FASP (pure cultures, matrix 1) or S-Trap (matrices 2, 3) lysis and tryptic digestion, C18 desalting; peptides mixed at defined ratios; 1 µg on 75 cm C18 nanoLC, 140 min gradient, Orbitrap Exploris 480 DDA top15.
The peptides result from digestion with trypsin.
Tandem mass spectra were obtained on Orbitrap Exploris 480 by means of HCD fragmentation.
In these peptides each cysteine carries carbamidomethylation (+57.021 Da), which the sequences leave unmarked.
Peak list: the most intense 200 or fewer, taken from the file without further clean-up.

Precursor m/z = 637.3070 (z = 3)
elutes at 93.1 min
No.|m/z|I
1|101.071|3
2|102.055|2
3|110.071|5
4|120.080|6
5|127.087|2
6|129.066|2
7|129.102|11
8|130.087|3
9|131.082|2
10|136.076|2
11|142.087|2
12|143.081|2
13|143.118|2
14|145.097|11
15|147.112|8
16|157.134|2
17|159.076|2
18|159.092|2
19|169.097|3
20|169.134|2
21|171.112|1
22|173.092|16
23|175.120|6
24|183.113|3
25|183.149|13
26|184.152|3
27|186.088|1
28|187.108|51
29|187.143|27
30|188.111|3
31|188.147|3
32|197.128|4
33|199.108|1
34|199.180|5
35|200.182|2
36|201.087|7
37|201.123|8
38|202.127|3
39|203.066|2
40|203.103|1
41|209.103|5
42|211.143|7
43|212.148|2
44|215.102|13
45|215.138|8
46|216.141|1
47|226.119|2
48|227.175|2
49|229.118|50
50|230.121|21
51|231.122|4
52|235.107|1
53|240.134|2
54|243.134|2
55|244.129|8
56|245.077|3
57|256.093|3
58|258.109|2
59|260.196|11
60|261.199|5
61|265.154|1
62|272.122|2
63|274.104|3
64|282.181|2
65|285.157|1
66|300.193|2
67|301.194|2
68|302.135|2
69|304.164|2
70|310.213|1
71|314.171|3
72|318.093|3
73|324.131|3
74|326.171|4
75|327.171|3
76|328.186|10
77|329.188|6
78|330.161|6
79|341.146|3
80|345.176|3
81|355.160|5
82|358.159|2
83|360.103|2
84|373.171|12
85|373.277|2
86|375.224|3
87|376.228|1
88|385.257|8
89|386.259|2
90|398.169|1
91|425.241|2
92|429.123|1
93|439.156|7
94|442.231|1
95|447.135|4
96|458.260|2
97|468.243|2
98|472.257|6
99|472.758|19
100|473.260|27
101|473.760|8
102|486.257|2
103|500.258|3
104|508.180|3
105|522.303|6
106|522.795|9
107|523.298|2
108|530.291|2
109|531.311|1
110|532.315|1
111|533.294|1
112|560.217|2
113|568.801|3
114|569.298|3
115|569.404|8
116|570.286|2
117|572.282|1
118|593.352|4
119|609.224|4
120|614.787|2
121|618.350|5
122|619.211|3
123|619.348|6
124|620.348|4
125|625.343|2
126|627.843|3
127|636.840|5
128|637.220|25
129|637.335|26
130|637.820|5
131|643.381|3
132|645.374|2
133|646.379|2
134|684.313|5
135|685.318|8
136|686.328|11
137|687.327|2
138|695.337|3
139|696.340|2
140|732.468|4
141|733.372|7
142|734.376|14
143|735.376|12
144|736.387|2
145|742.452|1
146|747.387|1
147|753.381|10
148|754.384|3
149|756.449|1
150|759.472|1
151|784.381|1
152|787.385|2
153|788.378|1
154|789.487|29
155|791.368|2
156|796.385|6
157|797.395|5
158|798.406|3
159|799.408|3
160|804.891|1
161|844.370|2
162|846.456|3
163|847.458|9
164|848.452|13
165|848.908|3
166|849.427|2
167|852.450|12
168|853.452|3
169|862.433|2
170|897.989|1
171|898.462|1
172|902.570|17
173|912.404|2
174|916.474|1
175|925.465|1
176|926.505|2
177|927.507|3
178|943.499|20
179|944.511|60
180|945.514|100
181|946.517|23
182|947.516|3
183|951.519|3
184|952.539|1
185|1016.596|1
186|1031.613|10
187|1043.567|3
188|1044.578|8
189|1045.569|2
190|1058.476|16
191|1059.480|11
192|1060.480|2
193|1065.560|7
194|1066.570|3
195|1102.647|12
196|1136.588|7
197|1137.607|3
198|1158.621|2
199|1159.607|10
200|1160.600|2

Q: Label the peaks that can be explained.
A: 102.06 E immonium, 110.07 H immonium, 175.12 y1, 187.11 a2, 188.11 a2 13C, 215.10 b2, 302.14 b3, 385.26 y3, 386.26 y3 13C, 568.80 y10²⁺, 569.30 y10²⁺ 13C, 593.35 y5, 625.34 y11²⁺, 747.39 y13²⁺, 753.38 y6, 754.38 y6 13C, 796.39 y14-NH3²⁺, 804.89 y14²⁺, 852.45 y7, 853.45 y7 13C, 951.52 y8, 1065.56 y9, 1066.57 y9 13C, 1136.59 y10

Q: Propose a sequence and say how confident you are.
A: {"DVSDDELANVVCAHPLR": 0.99}
Probably mixed in: TAAEIGYPVLIK (2+), giving 147.11 y1, 173.09 b2, 244.13 b3, 260.20 y2, 373.17 b4, 486.26 b5, 569.40 y5, 732.47 y6, 789.49 y7, 902.57 y8, 1031.61 y9, 1102.65 y10